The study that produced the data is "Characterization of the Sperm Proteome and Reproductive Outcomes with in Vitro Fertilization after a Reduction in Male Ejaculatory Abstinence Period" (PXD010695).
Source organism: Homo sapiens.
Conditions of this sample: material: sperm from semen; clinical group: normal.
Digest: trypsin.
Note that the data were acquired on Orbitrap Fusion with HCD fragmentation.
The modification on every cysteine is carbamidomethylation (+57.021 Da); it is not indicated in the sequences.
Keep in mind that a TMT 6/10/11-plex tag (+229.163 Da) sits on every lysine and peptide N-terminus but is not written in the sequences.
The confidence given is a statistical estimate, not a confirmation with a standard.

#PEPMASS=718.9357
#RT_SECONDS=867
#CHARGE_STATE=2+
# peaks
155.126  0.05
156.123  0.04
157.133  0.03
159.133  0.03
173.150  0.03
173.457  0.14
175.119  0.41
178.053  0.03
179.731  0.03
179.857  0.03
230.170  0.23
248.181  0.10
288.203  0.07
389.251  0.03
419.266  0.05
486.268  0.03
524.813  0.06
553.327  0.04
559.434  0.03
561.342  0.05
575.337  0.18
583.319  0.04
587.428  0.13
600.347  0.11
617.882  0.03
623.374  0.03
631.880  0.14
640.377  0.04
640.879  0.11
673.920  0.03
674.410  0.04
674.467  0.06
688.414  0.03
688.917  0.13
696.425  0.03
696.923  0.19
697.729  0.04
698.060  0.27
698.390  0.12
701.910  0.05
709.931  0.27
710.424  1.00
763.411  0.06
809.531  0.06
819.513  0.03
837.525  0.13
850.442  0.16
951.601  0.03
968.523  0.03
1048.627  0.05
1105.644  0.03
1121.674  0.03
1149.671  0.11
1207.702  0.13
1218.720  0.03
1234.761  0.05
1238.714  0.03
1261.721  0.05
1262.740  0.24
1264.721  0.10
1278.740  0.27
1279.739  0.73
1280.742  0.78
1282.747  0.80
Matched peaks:
- 175.119: y1 +R
- 288.203: y2 +L
- 389.251: y3 +T
- 600.347: y5 +PN
- 763.411: y6 +Y
- 850.442: y7 +S
- 587.428: b1 +K
- 674.467: b2 +S
- 837.525: b3 +Y
- 1048.627: b5 +PN
- 524.813: b5^2
- 1149.671: b6 +T
- 575.337: b6^2
- 1262.740: b7 +L
- 631.880: b7^2
- 486.268: y4-NH3
- 583.319: y5-NH3
- 819.513: b3-H2O
- 559.434: a1
- 809.531: a3
- 1121.674: a6
- 1234.761: a7
- 709.931: prec-H2O^2
- 710.424: prec-NH3^2
- 230.170: tag ion
Leading candidate: KSYPNTLR
Assignment confidence: 99%
Other contenders: n/a
Formula: C59[13C]8H111N15[15N]2O17 | Calculated monoisotopic mass: 1435.8553 Da | Precursor error: +1.1 ppm | Intensity explained: 44% | Cleavages seen: 6 of 7 | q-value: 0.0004 | From protein: Tektin-3 (TEKT3, Q9BXF9) | Location: 478-485 | Precursor neutral mass: 1435.857 Da | Order taken from the database: P4-N5